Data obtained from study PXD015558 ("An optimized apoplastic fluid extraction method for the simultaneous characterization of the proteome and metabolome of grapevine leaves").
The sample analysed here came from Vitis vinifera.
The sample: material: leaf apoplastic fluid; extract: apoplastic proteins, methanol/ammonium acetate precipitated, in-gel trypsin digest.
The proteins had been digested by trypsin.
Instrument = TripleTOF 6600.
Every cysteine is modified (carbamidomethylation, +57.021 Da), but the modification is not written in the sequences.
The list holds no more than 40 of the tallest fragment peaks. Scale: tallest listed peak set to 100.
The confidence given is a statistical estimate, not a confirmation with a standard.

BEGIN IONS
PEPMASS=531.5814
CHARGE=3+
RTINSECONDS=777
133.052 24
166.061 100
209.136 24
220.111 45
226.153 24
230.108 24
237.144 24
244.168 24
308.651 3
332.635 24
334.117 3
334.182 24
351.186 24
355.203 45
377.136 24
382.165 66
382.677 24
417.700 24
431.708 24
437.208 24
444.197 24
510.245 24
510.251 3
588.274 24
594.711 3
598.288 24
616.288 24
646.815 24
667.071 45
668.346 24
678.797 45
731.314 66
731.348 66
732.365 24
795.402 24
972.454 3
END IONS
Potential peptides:
1) VHNAGHM[+15.9949]VPM[+15.9949]DQPK (90%)
Modified residues: oxidation on M7 and oxidation on M10
Elemental formula: C66H105N21O21S2
Calculated monoisotopic mass: 1591.7235 Da
Error: -0.7 ppm
Backbone bonds with an ion: 6 of 13
Stretches of unproven order: V1-H2, A4-H6, P9-Q12, P13-K14
Explained peaks: a2+ = 209.14; y2-H2O+ = 226.15; b2+ = 237.14; y2+ = 244.17; b6++ = 308.65; b3+ = 351.19; y3-NH3+ = 355.20; b7++ = 382.17; b8++ = 431.71; precursor-CH4SO+++ = 510.25; b6-H2O+ = 598.29; b6+ = 616.29; y12-CH4SO++ = 646.82; y12++ = 678.80; y6+ = 731.35